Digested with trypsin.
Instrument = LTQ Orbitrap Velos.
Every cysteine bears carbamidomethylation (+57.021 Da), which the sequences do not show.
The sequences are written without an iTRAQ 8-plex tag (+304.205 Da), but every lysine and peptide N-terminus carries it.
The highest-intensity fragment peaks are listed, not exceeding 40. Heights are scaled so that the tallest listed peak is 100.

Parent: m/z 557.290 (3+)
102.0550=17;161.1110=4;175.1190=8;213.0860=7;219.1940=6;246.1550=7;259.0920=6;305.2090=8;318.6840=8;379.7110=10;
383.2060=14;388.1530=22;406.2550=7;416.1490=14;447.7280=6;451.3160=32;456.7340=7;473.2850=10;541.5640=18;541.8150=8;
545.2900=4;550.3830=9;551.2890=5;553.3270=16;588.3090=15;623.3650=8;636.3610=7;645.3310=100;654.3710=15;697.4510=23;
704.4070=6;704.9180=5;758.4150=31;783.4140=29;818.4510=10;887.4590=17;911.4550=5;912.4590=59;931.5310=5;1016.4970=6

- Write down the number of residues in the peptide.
  12 residues.

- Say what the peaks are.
  175.12 → y1
246.16 → y2
473.29 → y4
588.31 → y5
645.33 → y6
758.42 → y7
379.71 → y7++
887.46 → y8
1016.50 → y9
406.26 → b1
553.33 → b2
654.37 → b3
783.41 → b4
912.46 → b5
636.36 → b3-H2O
551.29 → prec-H2O+++
259.09 → int EE
102.06 → immonium E

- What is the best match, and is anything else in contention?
  TFTEELGDNIAR (99%)

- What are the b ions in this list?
  b1, b2, b3, b4 and b5.